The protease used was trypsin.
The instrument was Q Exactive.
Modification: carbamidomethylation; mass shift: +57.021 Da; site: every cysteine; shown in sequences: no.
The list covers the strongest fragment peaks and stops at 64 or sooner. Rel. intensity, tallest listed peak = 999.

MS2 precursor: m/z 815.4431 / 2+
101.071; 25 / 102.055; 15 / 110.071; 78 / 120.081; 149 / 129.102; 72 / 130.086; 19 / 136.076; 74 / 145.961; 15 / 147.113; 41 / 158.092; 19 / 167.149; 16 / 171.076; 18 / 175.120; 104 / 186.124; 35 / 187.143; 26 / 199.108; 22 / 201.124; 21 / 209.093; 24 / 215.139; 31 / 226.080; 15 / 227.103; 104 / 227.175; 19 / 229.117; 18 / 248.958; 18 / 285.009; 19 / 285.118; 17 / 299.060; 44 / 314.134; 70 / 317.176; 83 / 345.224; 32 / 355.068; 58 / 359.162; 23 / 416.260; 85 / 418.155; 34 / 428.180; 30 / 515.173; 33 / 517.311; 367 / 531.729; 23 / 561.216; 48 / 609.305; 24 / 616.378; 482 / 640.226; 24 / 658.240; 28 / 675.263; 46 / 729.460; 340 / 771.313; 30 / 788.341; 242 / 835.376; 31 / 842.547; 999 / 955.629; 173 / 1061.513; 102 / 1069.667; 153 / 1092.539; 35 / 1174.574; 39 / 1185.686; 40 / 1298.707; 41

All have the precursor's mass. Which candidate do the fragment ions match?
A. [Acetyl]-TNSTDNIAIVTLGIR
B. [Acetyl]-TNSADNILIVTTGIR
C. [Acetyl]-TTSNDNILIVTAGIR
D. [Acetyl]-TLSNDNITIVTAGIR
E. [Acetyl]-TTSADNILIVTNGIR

Best fit: C
A count of matched b and y ions gives 8 for A, 2 for B, 12 for C, 6 for D and 2 for E.

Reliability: 99%
Peak assignments: 175.120 is y1, 345.224 is y3, 416.260 is y4, 517.311 is y5, 616.378 is y6, 729.460 is y7, 842.547 is y8, 955.629 is y9, 1069.667 is y10, 561.216 is b5, 675.263 is b6, 788.341 is b7, 158.092 is y1-NH3, 227.103 is b2-H2O, 314.134 is b3-H2O, 428.180 is b4-H2O, 771.313 is b7-NH3, 201.124 is internal-VT, 227.175 is internal-IL, 418.155 is internal-TSND